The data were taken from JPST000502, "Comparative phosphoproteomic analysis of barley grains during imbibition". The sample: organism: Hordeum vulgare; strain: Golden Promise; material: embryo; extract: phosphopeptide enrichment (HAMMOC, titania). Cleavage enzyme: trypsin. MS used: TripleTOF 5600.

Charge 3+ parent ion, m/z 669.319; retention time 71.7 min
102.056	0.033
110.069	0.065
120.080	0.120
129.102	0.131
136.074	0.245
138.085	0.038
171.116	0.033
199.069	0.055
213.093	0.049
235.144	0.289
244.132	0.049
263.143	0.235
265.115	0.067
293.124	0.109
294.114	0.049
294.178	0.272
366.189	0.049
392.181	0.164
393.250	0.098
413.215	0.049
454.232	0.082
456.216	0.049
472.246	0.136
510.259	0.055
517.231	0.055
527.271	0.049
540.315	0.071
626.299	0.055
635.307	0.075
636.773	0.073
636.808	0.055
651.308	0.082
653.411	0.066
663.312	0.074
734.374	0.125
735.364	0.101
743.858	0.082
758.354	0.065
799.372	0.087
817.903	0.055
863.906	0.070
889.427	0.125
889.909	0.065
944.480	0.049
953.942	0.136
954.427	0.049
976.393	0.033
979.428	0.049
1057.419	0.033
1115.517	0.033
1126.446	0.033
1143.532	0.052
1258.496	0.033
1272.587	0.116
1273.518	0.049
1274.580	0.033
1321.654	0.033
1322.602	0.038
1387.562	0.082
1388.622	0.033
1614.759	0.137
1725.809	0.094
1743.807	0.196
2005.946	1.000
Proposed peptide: VYEVKDPNC[Glutathione]IFVFK
Probability correct: 0.85
Modifications: glutathionylation on C9; Formula: C91H136N20O27S2; Share of listed intensity explained: 62%; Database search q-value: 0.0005; Neutral mass: 2004.935 Da
Interpreted peaks: immonium E (102.056), immonium F (120.080), y1-H2O (129.102), immonium Y (136.074), a2 (235.144), KD internal (244.132), b2 (263.143), y2 (294.178), b3 (392.181), y3 (393.250), y4 (540.315), y5 (653.411), prec-H2O 3+ (663.312), b6 (734.374), y10 2+ (758.354), y11-NH3 2+ (799.372), y12-NH3 2+ (863.906), y13 2+ (953.942), y8 (1272.587), y11 (1614.759), y12-H2O (1725.809), y12 (1743.807), prec (2005.946)